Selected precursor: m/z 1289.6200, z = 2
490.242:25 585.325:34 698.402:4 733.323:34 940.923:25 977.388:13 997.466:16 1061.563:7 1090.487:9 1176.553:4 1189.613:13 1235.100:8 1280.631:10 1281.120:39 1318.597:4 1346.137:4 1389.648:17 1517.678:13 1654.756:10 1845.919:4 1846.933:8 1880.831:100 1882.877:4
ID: LLTADALPEHQAEVIEDQDWER
Assignment confidence: 80%
Other possibilities: LLTGAELPEHQAEVIEDQDWER, probability 10%
Measured neutral mass: 2577.225 Da
Explained peaks under the best match: 490.24: y3, 585.33: b6, 698.40: b7, 733.32: y5, 940.92: y15^2, 977.39: y7, 997.47: y16^2, 1061.56: b10, 1090.49: y8, 1176.55: y20^2, 1189.61: b11, 1280.63: precursor-H2O^2, 1281.12: precursor-NH3^2, 1318.60: y10, 1389.65: y11, 1517.68: y12, 1654.76: y13, 1845.92: b17, 1846.93: b17 13C, 1880.83: y15

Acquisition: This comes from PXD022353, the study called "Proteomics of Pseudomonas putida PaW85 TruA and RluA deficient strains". The sample derives from Pseudomonas putida KT2440. The sample: strain: PaW85 (KT2440 isogenic); material: whole cells; genotype: rluA deletion; medium: M9 glucose + casamino acids; time: mid-log phase. Protein digestion was performed with trypsin. Note that the instrument was LTQ Orbitrap XL.